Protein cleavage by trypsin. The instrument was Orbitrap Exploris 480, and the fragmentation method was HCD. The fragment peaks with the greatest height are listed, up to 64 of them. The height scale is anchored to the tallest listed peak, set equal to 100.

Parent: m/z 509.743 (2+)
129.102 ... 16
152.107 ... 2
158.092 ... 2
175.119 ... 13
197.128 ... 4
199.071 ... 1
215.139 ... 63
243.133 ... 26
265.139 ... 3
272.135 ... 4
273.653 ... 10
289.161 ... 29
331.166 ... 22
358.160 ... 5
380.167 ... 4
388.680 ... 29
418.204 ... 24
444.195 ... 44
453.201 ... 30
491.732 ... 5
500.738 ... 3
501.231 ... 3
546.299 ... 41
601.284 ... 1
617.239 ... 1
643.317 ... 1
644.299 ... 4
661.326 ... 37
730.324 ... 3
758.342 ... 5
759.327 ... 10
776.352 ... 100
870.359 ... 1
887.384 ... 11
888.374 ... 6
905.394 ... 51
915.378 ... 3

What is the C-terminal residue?
R (arginine).

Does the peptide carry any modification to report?
No, nothing to report.

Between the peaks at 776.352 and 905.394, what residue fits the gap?
Between the peaks lies a gap of 129.042, matching glutamate (E), for which the residue mass is 129.043.

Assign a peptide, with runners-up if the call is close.
LEDDKENR
ID confidence: 0.99

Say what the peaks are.
y6+ (776.352); a2+ (215.139); y7+ (905.394); y7-H2O++ (444.195); y4+ (546.299); y5+ (661.326); y7++ (453.201); y6++ (388.680); y2+ (289.161); b2+ (243.133); y3+ (418.204); y5++ (331.166); y1+ (175.119); y7-H2O+ (887.384); y4++ (273.653); y6-NH3+ (759.327); y7-NH3+ (888.374); y6-H2O+ (758.342); b3+ (358.160); y2-NH3+ (272.135); y5-NH3+ (644.299); y6-NH3++ (380.167); y4-NH3++ (265.139); p-H2O++ (500.738); p-NH3++ (501.231); b6+ (730.324); y1-NH3+ (158.092); b5+ (601.284); y5-H2O+ (643.317)